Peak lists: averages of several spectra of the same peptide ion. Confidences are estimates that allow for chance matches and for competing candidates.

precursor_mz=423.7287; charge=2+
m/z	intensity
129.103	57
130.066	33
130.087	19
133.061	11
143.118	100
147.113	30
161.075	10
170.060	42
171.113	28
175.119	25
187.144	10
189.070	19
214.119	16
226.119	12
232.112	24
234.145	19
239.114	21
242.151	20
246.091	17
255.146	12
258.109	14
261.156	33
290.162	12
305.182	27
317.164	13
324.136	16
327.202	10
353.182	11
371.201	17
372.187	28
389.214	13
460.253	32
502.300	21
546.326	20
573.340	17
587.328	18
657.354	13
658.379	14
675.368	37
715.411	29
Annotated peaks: {"y1": 147.113, "y2": 261.156, "y3": 389.214, "y4": 502.300, "y7": 715.411, "b2": 189.070, "b3": 246.091, "y1-H2O": 129.103, "y1-NH3": 130.087, "y3-H2O": 371.201, "y3-NH3": 372.187, "a2": 161.075, "internal GGV": 214.119, "internal GGVI": 327.202}
Putative peptide: MGGVIQNK [0.99]
Chemical formula: C35H63N11O11S
Calculated monoisotopic mass: 845.4429 Da
Bonds covered: 7 of 7

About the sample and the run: The sample analysed here came from Escherichia coli. For these spectra the fragmentation method was HCD.